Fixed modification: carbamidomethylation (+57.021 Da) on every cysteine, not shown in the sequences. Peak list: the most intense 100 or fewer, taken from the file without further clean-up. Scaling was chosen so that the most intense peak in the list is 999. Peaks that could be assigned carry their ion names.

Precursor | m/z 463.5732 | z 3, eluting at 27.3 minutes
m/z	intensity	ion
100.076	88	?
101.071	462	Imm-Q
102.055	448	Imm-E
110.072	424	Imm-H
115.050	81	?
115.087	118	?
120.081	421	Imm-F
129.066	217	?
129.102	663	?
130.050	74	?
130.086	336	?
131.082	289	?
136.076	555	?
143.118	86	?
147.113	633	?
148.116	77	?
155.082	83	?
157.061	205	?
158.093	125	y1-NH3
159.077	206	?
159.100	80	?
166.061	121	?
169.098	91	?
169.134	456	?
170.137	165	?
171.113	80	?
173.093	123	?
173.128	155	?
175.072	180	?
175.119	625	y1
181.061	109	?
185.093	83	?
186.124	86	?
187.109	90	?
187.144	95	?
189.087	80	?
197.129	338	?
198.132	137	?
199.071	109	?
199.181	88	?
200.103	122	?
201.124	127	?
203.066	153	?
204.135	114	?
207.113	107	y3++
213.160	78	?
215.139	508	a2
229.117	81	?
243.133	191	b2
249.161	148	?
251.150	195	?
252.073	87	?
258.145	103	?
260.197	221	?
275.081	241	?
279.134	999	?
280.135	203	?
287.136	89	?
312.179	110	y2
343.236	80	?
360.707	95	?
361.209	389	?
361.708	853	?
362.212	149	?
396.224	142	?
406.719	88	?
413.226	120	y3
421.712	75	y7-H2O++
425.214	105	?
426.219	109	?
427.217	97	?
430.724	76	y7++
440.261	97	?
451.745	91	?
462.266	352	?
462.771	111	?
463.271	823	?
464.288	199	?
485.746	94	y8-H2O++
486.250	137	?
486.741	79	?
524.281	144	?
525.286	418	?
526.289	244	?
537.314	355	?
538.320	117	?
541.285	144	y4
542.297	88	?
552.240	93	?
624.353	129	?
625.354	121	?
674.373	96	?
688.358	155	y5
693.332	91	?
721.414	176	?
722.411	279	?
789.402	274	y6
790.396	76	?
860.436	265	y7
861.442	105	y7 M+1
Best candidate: LESAQATFQTHR, probability 0.99
Chemical formula: C59H93N19O20
Precursor mass error: +9.6 ppm
Matched intensity: 23%
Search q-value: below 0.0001
Organism: Mus musculus
Neutral mass: 1387.698 Da
Order not fixed by the main ion series: L1-E2, S3-Q5

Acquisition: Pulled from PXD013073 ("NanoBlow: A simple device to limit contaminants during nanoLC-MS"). Species: Mus musculus. Recorded for this sample: material: brain tryptic digest; dose: 100 ng peptide injected. Digestion enzyme: trypsin. Spectra from Q Exactive, fragmentation method HCD.